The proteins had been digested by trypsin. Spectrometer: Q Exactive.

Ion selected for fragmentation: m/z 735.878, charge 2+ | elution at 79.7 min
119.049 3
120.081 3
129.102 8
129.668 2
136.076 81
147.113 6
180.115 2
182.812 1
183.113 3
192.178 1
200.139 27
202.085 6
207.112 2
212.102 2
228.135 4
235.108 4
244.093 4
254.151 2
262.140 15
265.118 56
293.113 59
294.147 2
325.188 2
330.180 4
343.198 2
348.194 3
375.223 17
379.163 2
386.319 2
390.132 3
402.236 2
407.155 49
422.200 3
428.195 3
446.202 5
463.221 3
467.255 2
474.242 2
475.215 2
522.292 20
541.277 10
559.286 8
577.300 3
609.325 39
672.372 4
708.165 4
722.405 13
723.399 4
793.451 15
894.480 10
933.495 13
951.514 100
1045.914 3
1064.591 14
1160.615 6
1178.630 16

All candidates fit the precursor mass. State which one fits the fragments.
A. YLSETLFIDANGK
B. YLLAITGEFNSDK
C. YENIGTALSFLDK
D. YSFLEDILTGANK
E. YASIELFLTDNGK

C
Matched b and y ions stand at 1 for A, 3 for B, 13 for C, 1 for D and 2 for E.

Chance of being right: 0.99
Peak labels:
  120.081 F immonium
  129.102 y1-H2O
  136.076 Y immonium
  147.113 y1
  200.139 int. NI-CO
  207.112 int. SF-CO
  228.135 int. NI
  235.108 int. SF
  244.093 int. EN
  262.140 y2
  265.118 a2
  293.113 b2
  330.180 int. LSF-H2O
  343.198 int. IGTA
  348.194 int. LSF
  375.223 y3
  379.163 a3
  390.132 b3-NH3
  407.155 b3
  463.221 int. SFLD
  467.255 y9-H2O^2
  522.292 y4
  609.325 y5
  722.405 y6
  793.451 y7
  894.480 y8
  933.495 y9-H2O
  951.514 y9
  1064.591 y10
  1160.615 y11-H2O
  1178.630 y11